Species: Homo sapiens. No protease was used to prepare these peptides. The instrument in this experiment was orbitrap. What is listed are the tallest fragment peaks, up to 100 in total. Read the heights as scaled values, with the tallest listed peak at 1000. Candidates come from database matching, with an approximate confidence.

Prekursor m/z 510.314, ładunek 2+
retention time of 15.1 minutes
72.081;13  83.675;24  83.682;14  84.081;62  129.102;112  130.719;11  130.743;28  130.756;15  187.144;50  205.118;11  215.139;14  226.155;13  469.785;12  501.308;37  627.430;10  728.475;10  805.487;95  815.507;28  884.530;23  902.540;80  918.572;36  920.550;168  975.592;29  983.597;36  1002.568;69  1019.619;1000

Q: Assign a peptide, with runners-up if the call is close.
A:
  TLKRKTSSV: 99%

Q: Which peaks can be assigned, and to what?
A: {"205.118": "y2+", "805.487": "y7+", "918.572": "y8+", "215.139": "b2+", "627.430": "b5+", "728.475": "b6+", "815.507": "b7+", "902.540": "b8+", "884.530": "b8-H2O+", "187.144": "a2+", "501.308": "precursor-H2O++", "1019.619": "precursor+", "72.081": "immonium V", "84.081": "immonium K-NH3"}

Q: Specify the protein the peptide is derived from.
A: Phosphatidylinositol 4-kinase alpha (PI4KA, P42356), residues 250 to 258.

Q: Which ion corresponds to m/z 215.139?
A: Ion: b2+. m/z: 215.139. Corresponds to the first 2 residues (TL), charge 1+.

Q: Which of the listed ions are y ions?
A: y2, y7 and y8.